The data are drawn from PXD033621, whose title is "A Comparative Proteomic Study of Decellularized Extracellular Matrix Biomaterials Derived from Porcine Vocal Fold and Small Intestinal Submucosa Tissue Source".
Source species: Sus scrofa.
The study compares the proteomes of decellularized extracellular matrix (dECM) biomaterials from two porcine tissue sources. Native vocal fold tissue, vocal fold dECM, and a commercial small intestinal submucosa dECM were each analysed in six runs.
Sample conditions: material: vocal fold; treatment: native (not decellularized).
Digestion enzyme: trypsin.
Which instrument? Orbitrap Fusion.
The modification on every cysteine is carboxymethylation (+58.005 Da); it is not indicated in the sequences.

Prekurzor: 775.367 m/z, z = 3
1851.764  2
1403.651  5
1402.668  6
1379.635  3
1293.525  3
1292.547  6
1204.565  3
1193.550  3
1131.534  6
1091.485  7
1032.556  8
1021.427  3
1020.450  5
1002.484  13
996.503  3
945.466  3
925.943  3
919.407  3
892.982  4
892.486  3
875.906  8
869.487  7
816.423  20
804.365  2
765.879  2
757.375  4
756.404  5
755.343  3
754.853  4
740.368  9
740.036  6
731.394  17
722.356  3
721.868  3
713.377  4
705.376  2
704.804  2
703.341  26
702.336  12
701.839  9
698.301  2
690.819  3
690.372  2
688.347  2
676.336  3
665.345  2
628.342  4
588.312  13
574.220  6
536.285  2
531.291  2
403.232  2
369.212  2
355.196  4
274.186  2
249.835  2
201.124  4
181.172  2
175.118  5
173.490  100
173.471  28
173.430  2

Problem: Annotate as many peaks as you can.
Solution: y1 +R at 175.12 | y2 +V at 274.19 | y3 +E at 403.23 | y4 +Q at 531.29 | y5 +G at 588.31 | y6 +D at 703.34 | y7 +L at 816.42 | y8 +E at 945.47 | y9 +G at 1002.48 | y10 +E at 1131.53 | y11 +C at 1292.55 | b6 at 756.40 | b7 +L at 869.49 | b8 +Y at 1032.56 | b11 +CEG at 1379.64

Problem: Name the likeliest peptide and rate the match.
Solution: VKDHYILYCEGELDGQEVR (prob. 0.99)

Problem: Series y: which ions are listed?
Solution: y1, y2, y3, y4, y5, y6, y7, y8, y9, y10 and y11.

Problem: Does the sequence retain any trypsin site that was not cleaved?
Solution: No cut occurred after K2, so the count is 1.

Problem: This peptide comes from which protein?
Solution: Lipocalin-1 (LCN1, P53715), residues 112 to 130; the same sequence is also encoded elsewhere (other genes: 2).